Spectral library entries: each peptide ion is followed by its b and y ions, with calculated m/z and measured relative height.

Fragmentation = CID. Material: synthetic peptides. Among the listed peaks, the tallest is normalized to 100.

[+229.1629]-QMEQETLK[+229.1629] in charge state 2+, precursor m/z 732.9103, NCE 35
358.229, Intensität 55 (b1); 360.229, Intensität 3 (y4++); 376.276, Intensität 100 (y1);
489.269, Intensität 55 (b2); 554.299, Intensität 18 (y7++); 590.407, Intensität 96 (y3);
618.312, Intensität 98 (b3); 719.450, Intensität 55 (y4); 746.370, Intensität 22 (b4);
847.509, Intensität 48 (y5); 875.413, Intensität 59 (b5); 976.461, Intensität 77 (b6);
1089.545, Intensität 54 (b7); 1107.592, Intensität 78 (y7)

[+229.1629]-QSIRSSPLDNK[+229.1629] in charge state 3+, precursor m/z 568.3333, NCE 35
358.229, Intensität 9 (b1); 376.276, Intensität 5 (y1); 401.243, Intensität 3 (b5++);
408.245, Intensität 3 (y5++); 444.759, Intensität 3 (b6++); 445.261, Intensität 6 (b2);
490.319, Intensität 47 (y2); 493.285, Intensität 1 (b7++); 549.827, Intensität 8 (b8++);
558.345, Intensität 16 (b3); 605.346, Intensität 11 (y3); 607.341, Intensität 100 (b9++);
629.869, Intensität 1 (y9++); 664.362, Intensität 7 (b10++); 673.385, Intensität 15 (y10++);
718.430, Intensität 4 (y4); 815.482, Intensität 7 (y5); 902.514, Intensität 2 (y6);
989.547, Intensität 2 (y7); 1213.674, Intensität 1 (b9)

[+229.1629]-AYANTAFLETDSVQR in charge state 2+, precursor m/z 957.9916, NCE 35
301.207, Intensität 15 (b1); 303.178, Intensität 1 (y2); 402.246, Intensität 4 (y3);
464.271, Intensität 29 (b2); 489.278, Intensität 100 (y4); 535.308, Intensität 23 (b3);
604.305, Intensität 6 (y5); 649.351, Intensität 28 (b4); 705.353, Intensität 34 (y6);
750.398, Intensität 28 (b5); 821.435, Intensität 48 (b6); 834.395, Intensität 19 (y7);
947.479, Intensität 13 (y8); 968.504, Intensität 35 (b7); 1081.588, Intensität 30 (b8);
1094.548, Intensität 34 (y9); 1165.585, Intensität 31 (y10); 1210.631, Intensität 33 (b9);
1266.632, Intensität 20 (y11); 1311.678, Intensität 6 (b10); 1380.675, Intensität 25 (y12);
1426.705, Intensität 58 (b11); 1451.713, Intensität 28 (y13); 1513.737, Intensität 4 (b12);
1612.806, Intensität 3 (b13); 1614.776, Intensität 26 (y14); 1740.864, Intensität 8 (b14)

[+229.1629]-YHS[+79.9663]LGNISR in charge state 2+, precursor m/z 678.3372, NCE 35
262.151, Intensität 9 (y2); 330.195, Intensität 1 (y6++); 375.235, Intensität 14 (y3);
393.234, Intensität 29 (b1); 405.691, Intensität 2 (b4++); 413.695, Intensität 2 (y7++);
434.202, Intensität 2 (b5++); 482.224, Intensität 2 (y8++); 489.278, Intensität 35 (y4);
491.223, Intensität 12 (b6++); 530.292, Intensität 34 (b2); 546.299, Intensität 37 (y5);
547.765, Intensität 10 (b7++); 591.281, Intensität 17 (b8++); 659.383, Intensität 100 (y6);
810.375, Intensität 3 (b4); 826.382, Intensität 24 (y7); 867.396, Intensität 11 (b5);
963.441, Intensität 7 (y8); 981.439, Intensität 8 (b6); 1094.523, Intensität 8 (b7);
1181.555, Intensität 7 (b8)

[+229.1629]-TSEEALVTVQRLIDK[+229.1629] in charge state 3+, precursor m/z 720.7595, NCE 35
331.218, Intensität 5 (b1); 359.239, Intensität 3 (y4++); 376.276, Intensität 72 (y1);
418.250, Intensität 3 (b2); 491.303, Intensität 15 (y2); 501.319, Intensität 1 (y6++);
547.292, Intensität 9 (b3); 550.853, Intensität 3 (y7++); 601.377, Intensität 8 (y8++);
604.387, Intensität 12 (y3); 650.911, Intensität 3 (y9++); 676.335, Intensität 16 (b4);
707.453, Intensität 4 (y10++); 722.404, Intensität 4 (b11++); 742.972, Intensität 20 (y11++);
747.372, Intensität 19 (b5); 778.946, Intensität 5 (b12++); 807.493, Intensität 8 (y12++);
835.488, Intensität 7 (b13++); 860.456, Intensität 22 (b6); 872.014, Intensität 5 (y13++);
873.572, Intensität 3 (y5); 893.001, Intensität 100 (b14++); 915.530, Intensität 26 (y14++);
959.525, Intensität 16 (b7); 1001.630, Intensität 58 (y6); 1060.572, Intensität 5 (b8);
1201.747, Intensität 3 (y8); 1287.699, Intensität 1 (b10); 1556.885, Intensität 1 (b12)

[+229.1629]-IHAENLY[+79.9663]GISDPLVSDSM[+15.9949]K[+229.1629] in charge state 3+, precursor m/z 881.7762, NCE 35
343.254, Intensität 1 (b1); 376.276, Intensität 9 (y1); 397.722, Intensität 4 (b5++);
454.264, Intensität 4 (b6++); 456.239, Intensität 2 (y6++); 480.313, Intensität 3 (b2);
512.781, Intensität 5 (y7++); 523.311, Intensität 5 (y2); 551.350, Intensität 1 (b3);
561.307, Intensität 39 (y8++); 575.778, Intensität 13 (b7++); 604.289, Intensität 31 (b8++);
610.343, Intensität 15 (y3); 618.821, Intensität 5 (y9++); 660.831, Intensität 12 (b9++);
662.337, Intensität 4 (y10++); 680.393, Intensität 3 (b4); 704.347, Intensität 8 (b10++);
718.879, Intensität 3 (y11++); 725.370, Intensität 19 (y4); 747.390, Intensität 4 (y12++);
761.861, Intensität 100 (b11++); 794.436, Intensität 11 (b5); 810.387, Intensität 22 (b12++);
812.402, Intensität 99 (y5); 866.929, Intensität 31 (b13++); 907.520, Intensität 10 (b6);
911.471, Intensität 21 (y6); 916.463, Intensität 61 (b14++); 925.446, Intensität 1 (y14++);
959.979, Intensität 6 (b15++); 1017.493, Intensität 19 (b16++); 1024.555, Intensität 4 (y7);
1046.989, Intensität 1 (y16++); 1061.009, Intensität 3 (b17++); 1082.508, Intensität 1 (y17++);
1121.607, Intensität 36 (y8); 1134.526, Intensität 6 (b18++); 1150.550, Intensität 8 (b7);
1207.571, Intensität 3 (b8); 1236.634, Intensität 8 (y9); 1320.655, Intensität 14 (b9);
1323.666, Intensität 12 (y10); 1407.687, Intensität 3 (b10); 1493.772, Intensität 1 (y12);
1522.714, Intensität 25 (b11)

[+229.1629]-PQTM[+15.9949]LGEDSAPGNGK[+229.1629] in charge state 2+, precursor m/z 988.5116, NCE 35
701.414, Intensität 100 (y5); 703.365, Intensität 10 (b4); 772.451, Intensität 10 (y6);
816.449, Intensität 10 (b5); 859.484, Intensität 100 (y7); 974.510, Intensität 10 (y8);
1117.540, Intensität 50 (b8); 1160.574, Intensität 20 (y10); 1273.659, Intensität 10 (y11);
1275.609, Intensität 30 (b10)

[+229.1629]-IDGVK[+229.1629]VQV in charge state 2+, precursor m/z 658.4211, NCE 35
343.254, Intensität 100 (b1); 429.784, Intensität 2 (y6++); 458.281, Intensität 51 (b2);
486.318, Intensität 22 (b5++); 487.298, Intensität 9 (y7++); 515.303, Intensität 5 (b3);
535.852, Intensität 23 (b6++); 599.882, Intensität 49 (b7++); 614.371, Intensität 14 (b4);
702.471, Intensität 10 (y4); 801.540, Intensität 2 (y5); 858.561, Intensität 48 (y6);
971.629, Intensität 2 (b5); 973.588, Intensität 21 (y7); 1070.697, Intensität 2 (b6)

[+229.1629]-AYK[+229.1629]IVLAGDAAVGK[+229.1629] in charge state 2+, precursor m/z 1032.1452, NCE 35
301.207, Intensität 2 (b1); 376.276, Intensität 19 (y1); 433.297, Intensität 39 (y2);
464.271, Intensität 6 (b2); 532.366, Intensität 18 (y3); 603.403, Intensität 10 (y4);
609.405, Intensität 5 (b7++); 637.915, Intensität 2 (b8++); 674.440, Intensität 100 (y5);
695.429, Intensität 19 (b9++); 730.948, Intensität 9 (b10++); 766.466, Intensität 20 (b11++);
789.467, Intensität 11 (y6); 800.514, Intensität 15 (y12++); 816.000, Intensität 14 (b12++);
821.529, Intensität 53 (b3); 844.511, Intensität 7 (b13++); 846.488, Intensität 46 (y7);
882.045, Intensität 40 (y13++); 917.525, Intensität 49 (y8); 934.613, Intensität 66 (b4);
1033.681, Intensität 13 (b5); 1129.678, Intensität 36 (y10); 1146.765, Intensität 48 (b6);
1217.802, Intensität 40 (b7); 1242.762, Intensität 26 (y11); 1274.824, Intensität 10 (b8);
1389.851, Intensität 82 (b9); 1460.888, Intensität 11 (b10); 1531.925, Intensität 18 (b11);
1600.020, Intensität 6 (y12); 1630.993, Intensität 24 (b12); 1688.015, Intensität 9 (b13);
1763.083, Intensität 4 (y13)